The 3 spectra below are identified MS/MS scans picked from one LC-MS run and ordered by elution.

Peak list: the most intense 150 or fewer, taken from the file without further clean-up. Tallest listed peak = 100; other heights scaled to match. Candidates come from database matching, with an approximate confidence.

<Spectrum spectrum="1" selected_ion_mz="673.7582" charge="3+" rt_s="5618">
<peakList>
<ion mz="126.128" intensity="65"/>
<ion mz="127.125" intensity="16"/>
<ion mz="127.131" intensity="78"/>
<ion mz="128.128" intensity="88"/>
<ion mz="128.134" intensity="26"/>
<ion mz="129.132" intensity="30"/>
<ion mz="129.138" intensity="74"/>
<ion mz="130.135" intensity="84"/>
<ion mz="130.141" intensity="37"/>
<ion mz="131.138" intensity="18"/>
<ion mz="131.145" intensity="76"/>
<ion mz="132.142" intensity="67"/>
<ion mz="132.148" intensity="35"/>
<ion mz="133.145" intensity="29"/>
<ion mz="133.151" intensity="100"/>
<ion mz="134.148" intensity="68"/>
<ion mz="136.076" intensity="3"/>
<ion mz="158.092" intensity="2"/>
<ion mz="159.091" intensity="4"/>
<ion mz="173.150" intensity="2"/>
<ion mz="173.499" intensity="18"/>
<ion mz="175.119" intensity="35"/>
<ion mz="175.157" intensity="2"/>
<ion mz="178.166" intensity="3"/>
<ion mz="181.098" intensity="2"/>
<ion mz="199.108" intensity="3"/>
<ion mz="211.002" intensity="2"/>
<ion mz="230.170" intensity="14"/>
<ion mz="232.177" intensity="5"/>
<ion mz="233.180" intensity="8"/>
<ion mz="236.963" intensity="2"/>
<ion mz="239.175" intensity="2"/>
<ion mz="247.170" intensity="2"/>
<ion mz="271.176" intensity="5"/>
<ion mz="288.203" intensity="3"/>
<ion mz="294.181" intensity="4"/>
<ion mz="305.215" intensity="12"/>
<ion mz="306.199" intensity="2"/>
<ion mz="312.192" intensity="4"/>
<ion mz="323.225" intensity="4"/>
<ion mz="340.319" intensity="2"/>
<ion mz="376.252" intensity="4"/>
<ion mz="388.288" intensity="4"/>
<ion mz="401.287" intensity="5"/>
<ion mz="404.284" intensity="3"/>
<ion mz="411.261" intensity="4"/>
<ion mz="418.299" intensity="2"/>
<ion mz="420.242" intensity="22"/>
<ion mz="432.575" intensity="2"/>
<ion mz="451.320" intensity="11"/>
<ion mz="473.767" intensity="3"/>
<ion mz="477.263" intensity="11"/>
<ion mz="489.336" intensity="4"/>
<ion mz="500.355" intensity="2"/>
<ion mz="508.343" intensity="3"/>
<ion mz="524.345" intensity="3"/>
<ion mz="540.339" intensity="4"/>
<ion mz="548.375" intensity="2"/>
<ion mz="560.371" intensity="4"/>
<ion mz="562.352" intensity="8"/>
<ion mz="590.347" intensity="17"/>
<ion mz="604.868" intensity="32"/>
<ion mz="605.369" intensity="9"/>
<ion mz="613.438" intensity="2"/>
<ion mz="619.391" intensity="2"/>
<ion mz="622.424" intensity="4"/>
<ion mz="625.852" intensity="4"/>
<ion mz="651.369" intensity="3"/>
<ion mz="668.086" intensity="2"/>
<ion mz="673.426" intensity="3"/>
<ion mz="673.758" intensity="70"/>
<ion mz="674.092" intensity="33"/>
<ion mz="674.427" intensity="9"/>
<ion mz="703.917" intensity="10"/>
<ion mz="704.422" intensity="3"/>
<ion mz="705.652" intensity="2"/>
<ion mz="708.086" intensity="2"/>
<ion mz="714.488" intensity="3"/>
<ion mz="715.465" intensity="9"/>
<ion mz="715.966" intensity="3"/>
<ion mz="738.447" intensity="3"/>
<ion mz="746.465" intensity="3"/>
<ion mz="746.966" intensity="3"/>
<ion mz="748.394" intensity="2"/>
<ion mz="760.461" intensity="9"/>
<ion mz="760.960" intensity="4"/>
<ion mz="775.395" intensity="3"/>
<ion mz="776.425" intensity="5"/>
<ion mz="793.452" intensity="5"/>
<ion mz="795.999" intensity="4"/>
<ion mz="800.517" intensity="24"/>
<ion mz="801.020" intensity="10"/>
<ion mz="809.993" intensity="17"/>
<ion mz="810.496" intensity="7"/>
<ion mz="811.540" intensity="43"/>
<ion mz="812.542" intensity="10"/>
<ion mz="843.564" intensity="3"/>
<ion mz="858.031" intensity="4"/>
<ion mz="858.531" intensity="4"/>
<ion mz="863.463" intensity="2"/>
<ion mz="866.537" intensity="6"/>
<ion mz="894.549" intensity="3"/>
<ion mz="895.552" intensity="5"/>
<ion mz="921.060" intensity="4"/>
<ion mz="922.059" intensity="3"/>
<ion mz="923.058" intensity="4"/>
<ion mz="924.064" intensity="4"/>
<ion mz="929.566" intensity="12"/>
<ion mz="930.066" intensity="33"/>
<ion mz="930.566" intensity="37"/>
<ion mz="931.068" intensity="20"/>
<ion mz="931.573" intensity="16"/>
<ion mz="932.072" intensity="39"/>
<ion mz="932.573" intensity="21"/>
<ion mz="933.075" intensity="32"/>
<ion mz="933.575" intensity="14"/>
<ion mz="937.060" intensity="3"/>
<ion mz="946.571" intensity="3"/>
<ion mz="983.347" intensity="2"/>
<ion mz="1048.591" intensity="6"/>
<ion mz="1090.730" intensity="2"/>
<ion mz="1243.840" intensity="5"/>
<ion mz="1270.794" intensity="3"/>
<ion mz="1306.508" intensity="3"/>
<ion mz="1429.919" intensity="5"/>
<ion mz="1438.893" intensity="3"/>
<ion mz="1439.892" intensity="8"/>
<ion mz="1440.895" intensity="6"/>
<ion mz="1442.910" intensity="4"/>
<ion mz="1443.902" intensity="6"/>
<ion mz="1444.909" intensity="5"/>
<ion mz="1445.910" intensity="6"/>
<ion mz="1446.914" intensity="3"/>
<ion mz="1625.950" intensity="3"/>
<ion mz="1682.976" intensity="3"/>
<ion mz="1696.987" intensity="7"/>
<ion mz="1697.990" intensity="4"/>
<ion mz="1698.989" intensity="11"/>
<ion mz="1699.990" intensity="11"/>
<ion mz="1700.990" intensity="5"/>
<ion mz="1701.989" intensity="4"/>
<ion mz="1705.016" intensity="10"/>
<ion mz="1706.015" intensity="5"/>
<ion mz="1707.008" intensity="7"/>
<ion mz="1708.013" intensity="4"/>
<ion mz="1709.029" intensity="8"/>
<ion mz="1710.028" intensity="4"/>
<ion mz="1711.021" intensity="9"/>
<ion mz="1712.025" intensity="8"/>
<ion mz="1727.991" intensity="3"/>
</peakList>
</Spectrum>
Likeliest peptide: [TMTpro]-DGIWK[TMTpro]PTLVILR - 99%
Molecular formula: C83[13C]14H161N19[15N]4O22; Backbone bonds with an ion: 11 of 11; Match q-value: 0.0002; Measured neutral mass: 2018.253 Da; Order not fixed by the main ion series: none
Peaks accounted for: [(126.128, "reporter ion"), (127.125, "reporter ion"), (127.131, "reporter ion"), (128.128, "reporter ion"), (128.134, "reporter ion"), (129.132, "reporter ion"), (129.138, "reporter ion"), (130.135, "reporter ion"), (130.141, "reporter ion"), (131.138, "reporter ion"), (131.145, "reporter ion"), (132.142, "reporter ion"), (132.148, "reporter ion"), (133.145, "reporter ion"), (133.151, "reporter ion"), (134.148, "reporter ion"), (158.092, "y1-17"), (159.091, "W immonium"), (175.119, "y1"), (181.098, "internal-PT-18"), (199.108, "internal-PT"), (271.176, "y2-17"), (288.203, "y2"), (294.181, "internal-PTL-18"), (305.215, "whole tag"), (312.192, "internal-PTL"), (401.287, "y3"), (411.261, "internal-PTLV"), (420.242, "b1"), (477.263, "b2"), (500.355, "y4"), (524.345, "internal-PTLVI"), (562.352, "a3"), (590.347, "b3"), (604.868, "b5^2"), (605.369, "b5^2 13C"), (613.438, "y5"), (619.391, "internal-WK[TMTpro]"), (622.424, "y8^2"), (668.086, "parent-17^3"), (673.758, "parent^3"), (674.092, "parent^3 13C"), (674.427, "parent^3 13C2"), (703.917, "b7^2"), (704.422, "b7^2 13C"), (714.488, "y6"), (715.465, "y9^2"), (715.966, "y9^2 13C"), (760.461, "b8^2"), (760.960, "b8^2 13C"), (776.425, "b4"), (800.517, "y11^2"), (801.020, "y11^2 13C"), (809.993, "b9^2"), (810.496, "b9^2 13C"), (811.540, "y7"), (812.542, "y7 13C"), (858.031, "b10-17^2"), (858.531, "b10-17^2 13C"), (866.537, "b10^2"), (1243.840, "y8"), (1429.919, "y9")]

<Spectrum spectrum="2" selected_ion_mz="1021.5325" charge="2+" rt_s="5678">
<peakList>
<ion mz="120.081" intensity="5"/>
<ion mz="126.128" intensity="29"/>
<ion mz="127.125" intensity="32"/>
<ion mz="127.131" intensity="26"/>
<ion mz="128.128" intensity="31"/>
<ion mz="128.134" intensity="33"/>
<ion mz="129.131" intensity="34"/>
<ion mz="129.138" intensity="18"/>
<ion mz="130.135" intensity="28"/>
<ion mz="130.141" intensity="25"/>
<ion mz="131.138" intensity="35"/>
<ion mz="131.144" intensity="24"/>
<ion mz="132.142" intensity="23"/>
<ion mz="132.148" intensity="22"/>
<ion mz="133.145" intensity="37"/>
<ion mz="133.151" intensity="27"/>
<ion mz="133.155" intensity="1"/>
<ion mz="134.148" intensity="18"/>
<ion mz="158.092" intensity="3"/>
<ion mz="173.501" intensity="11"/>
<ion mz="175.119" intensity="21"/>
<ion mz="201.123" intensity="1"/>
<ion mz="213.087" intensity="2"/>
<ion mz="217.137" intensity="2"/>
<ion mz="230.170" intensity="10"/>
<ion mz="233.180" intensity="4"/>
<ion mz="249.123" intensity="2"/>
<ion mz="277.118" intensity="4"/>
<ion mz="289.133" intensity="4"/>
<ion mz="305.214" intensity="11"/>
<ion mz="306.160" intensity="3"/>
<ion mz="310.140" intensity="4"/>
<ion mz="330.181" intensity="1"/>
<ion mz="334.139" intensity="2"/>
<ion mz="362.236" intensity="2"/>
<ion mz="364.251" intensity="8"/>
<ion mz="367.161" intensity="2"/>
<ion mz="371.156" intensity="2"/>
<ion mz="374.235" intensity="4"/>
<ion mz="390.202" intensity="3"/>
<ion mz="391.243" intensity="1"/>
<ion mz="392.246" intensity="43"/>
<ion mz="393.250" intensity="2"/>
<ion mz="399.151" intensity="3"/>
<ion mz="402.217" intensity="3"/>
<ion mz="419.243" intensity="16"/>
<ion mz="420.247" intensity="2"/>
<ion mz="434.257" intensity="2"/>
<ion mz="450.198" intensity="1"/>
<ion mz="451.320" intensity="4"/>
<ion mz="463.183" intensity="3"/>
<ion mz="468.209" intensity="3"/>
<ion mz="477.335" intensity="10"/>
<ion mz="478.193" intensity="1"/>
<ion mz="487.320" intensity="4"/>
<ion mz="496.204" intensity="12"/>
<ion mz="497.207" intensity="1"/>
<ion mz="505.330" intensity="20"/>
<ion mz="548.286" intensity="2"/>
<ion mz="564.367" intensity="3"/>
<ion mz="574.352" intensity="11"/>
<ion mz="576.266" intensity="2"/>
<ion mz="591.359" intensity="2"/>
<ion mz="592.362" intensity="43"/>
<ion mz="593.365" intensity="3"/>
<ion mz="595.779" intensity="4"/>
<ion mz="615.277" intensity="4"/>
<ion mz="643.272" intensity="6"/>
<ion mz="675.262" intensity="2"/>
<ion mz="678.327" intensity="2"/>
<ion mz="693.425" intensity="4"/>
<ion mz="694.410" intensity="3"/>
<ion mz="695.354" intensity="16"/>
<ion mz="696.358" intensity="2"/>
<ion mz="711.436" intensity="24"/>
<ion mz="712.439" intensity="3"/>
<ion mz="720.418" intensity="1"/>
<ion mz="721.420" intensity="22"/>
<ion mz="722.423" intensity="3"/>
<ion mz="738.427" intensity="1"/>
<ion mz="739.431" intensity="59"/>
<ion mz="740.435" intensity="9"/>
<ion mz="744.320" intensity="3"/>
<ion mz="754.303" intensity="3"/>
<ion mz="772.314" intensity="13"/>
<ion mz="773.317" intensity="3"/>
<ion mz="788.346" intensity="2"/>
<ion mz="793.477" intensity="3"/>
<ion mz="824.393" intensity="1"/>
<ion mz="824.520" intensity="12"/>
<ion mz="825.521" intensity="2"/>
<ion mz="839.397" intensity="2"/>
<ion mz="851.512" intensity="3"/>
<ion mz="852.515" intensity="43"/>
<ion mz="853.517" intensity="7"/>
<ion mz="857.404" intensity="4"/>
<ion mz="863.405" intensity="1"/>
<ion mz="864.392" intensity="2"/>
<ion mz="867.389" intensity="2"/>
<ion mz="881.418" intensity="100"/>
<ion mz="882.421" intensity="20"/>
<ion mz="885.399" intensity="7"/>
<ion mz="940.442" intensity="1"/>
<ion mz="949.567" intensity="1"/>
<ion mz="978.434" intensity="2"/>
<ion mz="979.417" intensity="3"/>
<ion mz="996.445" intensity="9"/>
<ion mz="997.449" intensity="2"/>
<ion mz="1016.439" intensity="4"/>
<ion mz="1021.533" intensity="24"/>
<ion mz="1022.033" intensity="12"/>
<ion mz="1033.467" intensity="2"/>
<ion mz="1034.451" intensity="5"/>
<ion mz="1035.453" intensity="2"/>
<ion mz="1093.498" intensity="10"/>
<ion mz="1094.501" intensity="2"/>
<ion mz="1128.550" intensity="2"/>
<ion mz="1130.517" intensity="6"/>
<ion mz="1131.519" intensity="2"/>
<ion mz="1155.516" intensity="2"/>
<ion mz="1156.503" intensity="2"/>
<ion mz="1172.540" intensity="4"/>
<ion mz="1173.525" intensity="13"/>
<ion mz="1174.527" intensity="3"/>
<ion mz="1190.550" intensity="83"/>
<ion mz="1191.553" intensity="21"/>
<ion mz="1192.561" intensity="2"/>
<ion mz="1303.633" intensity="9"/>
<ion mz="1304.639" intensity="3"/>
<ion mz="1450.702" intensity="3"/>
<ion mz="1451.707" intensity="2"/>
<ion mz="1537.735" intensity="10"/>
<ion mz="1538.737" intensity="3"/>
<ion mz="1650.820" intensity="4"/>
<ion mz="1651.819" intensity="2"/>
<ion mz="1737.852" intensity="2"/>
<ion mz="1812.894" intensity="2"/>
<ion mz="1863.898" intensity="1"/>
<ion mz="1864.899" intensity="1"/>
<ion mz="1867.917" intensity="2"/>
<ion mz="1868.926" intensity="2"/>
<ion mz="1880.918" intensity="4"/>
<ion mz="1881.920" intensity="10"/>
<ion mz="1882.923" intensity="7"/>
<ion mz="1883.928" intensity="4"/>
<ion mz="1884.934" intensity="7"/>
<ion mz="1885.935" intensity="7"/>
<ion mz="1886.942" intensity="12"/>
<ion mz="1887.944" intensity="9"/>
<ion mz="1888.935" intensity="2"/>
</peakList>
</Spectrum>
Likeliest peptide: [TMTpro]-SISFIPPDGEFELMR - 99%
Molecular formula: C87[13C]7H145N19[15N]2O27S; Backbone bonds with an ion: 14 of 14; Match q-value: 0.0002; Measured neutral mass: 2041.050 Da; Order not fixed by the main ion series: none
Peaks accounted for: [(120.081, "F immonium"), (126.128, "reporter ion"), (127.125, "reporter ion"), (127.131, "reporter ion"), (128.128, "reporter ion"), (128.134, "reporter ion"), (129.131, "reporter ion"), (129.138, "reporter ion"), (130.135, "reporter ion"), (130.141, "reporter ion"), (131.138, "reporter ion"), (131.144, "reporter ion"), (132.142, "reporter ion"), (132.148, "reporter ion"), (133.145, "reporter ion"), (133.151, "reporter ion"), (133.155, "reporter ion"), (134.148, "reporter ion"), (158.092, "y1-17"), (175.119, "y1"), (201.123, "internal-IS"), (213.087, "internal-PD"), (249.123, "internal-EF-28"), (277.118, "internal-EF"), (289.133, "y2-17"), (305.214, "whole tag"), (306.160, "y2"), (310.140, "internal-PPD"), (334.139, "internal-GEF"), (364.251, "a1"), (367.161, "internal-PPDG"), (390.202, "internal-FEL"), (392.246, "b1"), (393.250, "b1 13C"), (399.151, "internal-PDGE"), (402.217, "y3-17"), (419.243, "y3"), (420.247, "y3 13C"), (463.183, "internal-GEFE"), (477.335, "a2"), (487.320, "b2-18"), (496.204, "internal-PPDGE"), (497.207, "internal-PPDGE 13C"), (505.330, "b2"), (548.286, "y4"), (564.367, "a3"), (574.352, "b3-18"), (592.362, "b3"), (593.365, "b3 13C"), (595.779, "y10^2"), (643.272, "internal-PPDGEF"), (675.262, "internal-PDGEFE"), (678.327, "y5-17"), (695.354, "y5"), (696.358, "y5 13C"), (711.436, "a4"), (712.439, "a4 13C"), (721.420, "b4-18"), (722.423, "b4-18 13C"), (739.431, "b4"), (740.435, "b4 13C"), (824.393, "y6"), (824.520, "a5"), (825.521, "a5 13C"), (852.515, "b5"), (853.517, "b5 13C"), (863.405, "y7-18"), (864.392, "y7-17"), (881.418, "y7"), (882.421, "y7 13C"), (949.567, "b6"), (978.434, "y8-18"), (979.417, "y8-17"), (996.445, "y8"), (997.449, "y8 13C"), (1021.533, "parent^2"), (1022.033, "parent^2 13C"), (1093.498, "y9"), (1094.501, "y9 13C"), (1172.540, "y10-18"), (1173.525, "y10-17"), (1174.527, "y10-17 13C"), (1190.550, "y10"), (1191.553, "y10 13C"), (1192.561, "y10 13C2"), (1303.633, "y11"), (1304.639, "y11 13C"), (1450.702, "y12"), (1451.707, "y12 13C"), (1537.735, "y13"), (1538.737, "y13 13C"), (1650.820, "y14"), (1651.819, "y14 13C")]

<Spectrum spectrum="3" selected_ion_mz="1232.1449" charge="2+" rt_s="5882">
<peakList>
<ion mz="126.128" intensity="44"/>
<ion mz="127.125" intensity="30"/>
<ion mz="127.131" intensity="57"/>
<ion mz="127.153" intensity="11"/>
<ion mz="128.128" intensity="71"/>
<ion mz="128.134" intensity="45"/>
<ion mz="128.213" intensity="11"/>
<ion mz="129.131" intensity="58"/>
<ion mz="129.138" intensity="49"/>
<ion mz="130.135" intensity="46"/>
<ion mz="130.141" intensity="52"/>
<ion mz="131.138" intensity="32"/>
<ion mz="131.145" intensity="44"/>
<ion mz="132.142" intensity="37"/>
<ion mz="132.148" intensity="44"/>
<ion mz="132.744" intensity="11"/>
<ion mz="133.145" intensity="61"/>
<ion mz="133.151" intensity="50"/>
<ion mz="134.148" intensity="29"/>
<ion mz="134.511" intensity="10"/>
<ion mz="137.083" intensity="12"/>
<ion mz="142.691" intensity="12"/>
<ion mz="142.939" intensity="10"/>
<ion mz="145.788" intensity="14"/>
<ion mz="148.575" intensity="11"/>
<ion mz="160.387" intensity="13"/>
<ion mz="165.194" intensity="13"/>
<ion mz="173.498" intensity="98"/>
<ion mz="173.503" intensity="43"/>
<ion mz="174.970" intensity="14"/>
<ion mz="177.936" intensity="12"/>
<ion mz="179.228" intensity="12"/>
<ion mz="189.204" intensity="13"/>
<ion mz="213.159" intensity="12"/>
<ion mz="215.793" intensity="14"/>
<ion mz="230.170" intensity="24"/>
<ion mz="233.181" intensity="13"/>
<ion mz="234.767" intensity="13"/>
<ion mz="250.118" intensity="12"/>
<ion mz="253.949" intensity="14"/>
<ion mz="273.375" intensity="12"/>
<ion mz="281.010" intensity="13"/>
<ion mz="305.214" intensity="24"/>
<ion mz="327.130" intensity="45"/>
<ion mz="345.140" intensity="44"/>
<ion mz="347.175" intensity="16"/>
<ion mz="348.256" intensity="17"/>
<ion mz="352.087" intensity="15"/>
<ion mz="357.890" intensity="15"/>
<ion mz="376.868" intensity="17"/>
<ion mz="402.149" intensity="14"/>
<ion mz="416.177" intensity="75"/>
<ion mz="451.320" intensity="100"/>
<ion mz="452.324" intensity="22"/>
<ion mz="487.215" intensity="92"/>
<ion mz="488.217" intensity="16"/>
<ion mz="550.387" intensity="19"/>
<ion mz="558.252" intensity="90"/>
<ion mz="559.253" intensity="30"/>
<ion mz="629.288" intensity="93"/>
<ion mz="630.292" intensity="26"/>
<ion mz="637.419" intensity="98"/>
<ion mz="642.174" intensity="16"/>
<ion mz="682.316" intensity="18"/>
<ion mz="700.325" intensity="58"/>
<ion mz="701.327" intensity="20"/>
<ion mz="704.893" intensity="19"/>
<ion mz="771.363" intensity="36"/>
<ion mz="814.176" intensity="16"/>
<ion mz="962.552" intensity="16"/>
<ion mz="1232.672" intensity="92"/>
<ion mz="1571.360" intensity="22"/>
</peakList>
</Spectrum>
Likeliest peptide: [Acetyl]-GSSAAAAAAAAAAAADSAQWLSVK[TMTpro] - 90%
Molecular formula: C100[13C]7H172N28[15N]2O36; Backbone bonds with an ion: 10 of 23; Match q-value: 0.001; Measured neutral mass: 2462.275 Da; Order not fixed by the main ion series: G1-A4, A11-L21
Peaks accounted for: [(126.128, "reporter ion"), (127.125, "reporter ion"), (127.131, "reporter ion"), (128.128, "reporter ion"), (128.134, "reporter ion"), (129.131, "reporter ion"), (129.138, "reporter ion"), (130.135, "reporter ion"), (130.141, "reporter ion"), (131.138, "reporter ion"), (131.145, "reporter ion"), (132.142, "reporter ion"), (132.148, "reporter ion"), (133.145, "reporter ion"), (133.151, "reporter ion"), (134.148, "reporter ion"), (305.214, "whole tag"), (327.130, "b4-18"), (345.140, "b4"), (416.177, "b5"), (451.320, "y1"), (452.324, "y1 13C"), (487.215, "b6"), (488.217, "b6 13C"), (550.387, "y2"), (558.252, "b7"), (559.253, "b7 13C"), (629.288, "b8"), (630.292, "b8 13C"), (637.419, "y3"), (682.316, "b9-18"), (700.325, "b9"), (701.327, "b9 13C"), (771.363, "b10")]

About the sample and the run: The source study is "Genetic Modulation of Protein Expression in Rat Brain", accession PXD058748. The sample derives from Rattus norvegicus. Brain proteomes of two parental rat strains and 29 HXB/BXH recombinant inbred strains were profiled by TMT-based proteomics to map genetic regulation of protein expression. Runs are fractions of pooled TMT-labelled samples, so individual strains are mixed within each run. Recorded for this sample: material: whole brain. Proteins were proteolysed with trypsin. Recorded with HCD fragmentation (instrument: Orbitrap Fusion).